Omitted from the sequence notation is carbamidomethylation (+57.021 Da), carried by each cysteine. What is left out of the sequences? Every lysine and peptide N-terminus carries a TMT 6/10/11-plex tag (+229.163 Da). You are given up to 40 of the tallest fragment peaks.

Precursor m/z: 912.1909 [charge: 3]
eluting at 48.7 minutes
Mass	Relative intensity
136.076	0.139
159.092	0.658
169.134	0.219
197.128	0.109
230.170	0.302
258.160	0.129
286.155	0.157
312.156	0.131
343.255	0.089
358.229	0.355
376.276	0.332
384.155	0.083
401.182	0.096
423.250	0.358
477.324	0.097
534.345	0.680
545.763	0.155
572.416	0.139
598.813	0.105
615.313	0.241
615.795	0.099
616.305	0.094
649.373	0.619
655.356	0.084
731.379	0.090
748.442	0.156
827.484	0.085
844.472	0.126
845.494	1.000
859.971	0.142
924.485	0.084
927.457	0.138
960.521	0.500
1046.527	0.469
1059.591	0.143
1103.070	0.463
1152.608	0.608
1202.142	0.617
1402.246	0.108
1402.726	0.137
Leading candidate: LLSQGMTEEEEDKLLALK - toss-up
Neutral mass: 2733.551 Da
Fragment assignments:
230.170 tag ion
343.255 b1
376.276 y1
572.416 y6(2+)
960.521 b7
Likely interfering peptide: QPCPSQYSAIKEEDLVVWVDPVDGTK (4+, m/z 912.74): y2 477.324, y3 534.345, b3 615.313, y4 649.373, y5 748.442, y6 845.494, b6 927.457, y8 1059.591

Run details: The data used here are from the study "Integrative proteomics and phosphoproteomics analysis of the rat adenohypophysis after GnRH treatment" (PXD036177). The sample was taken from Rattus norvegicus. Enzymatic digestion was performed using trypsin. The fragmentation method was HCD, and the measurements were made on Q Exactive HF.